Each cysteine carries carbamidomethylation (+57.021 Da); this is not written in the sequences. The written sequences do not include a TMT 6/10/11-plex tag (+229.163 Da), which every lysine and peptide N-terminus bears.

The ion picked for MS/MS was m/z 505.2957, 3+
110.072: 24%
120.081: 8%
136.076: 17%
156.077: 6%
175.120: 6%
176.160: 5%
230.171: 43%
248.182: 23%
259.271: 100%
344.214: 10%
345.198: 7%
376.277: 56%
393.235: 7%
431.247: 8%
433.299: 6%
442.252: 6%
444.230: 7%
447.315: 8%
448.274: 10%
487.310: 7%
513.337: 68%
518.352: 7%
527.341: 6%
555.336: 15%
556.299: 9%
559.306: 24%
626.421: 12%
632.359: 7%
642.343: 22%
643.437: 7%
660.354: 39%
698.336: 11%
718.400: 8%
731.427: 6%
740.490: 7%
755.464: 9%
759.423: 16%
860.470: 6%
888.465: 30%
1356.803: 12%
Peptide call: NSQTVEIHK
Match confidence: 99%
Lower-ranked matches: none
Modified residues: only the fixed ones | Molecular formula: C60[13C]8H114N16[15N]2O20 | Error: -0.9 ppm | Explained intensity: 55% | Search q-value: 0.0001 | From protein: N-acetylmuramic acid 6-phosphate etherase (murQ, Q45582) | Order not fixed by the main ion series: none
Marked peaks: 513.337 = y2 | 376.277 = y1 | 230.171 = intact tag | 660.354 = b4 | 888.465 = b6 | 559.306 = b3 | 110.072 = imm. H | 642.343 = b4-H2O | 759.423 = b5 | 626.421 = y3 | 344.214 = b1 | 755.464 = y4 | 431.247 = b2 | 632.359 = a4 | 860.470 = a6 | 731.427 = a5

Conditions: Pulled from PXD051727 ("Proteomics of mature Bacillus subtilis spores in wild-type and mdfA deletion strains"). This one is from Bacillus subtilis PY79. Experimental condition: strain: PY79; material: mature spores; extract: high pH reversed-phase peptide fraction; fraction: 3. The protease used was trypsin. What were the spectra measured on? Orbitrap Fusion.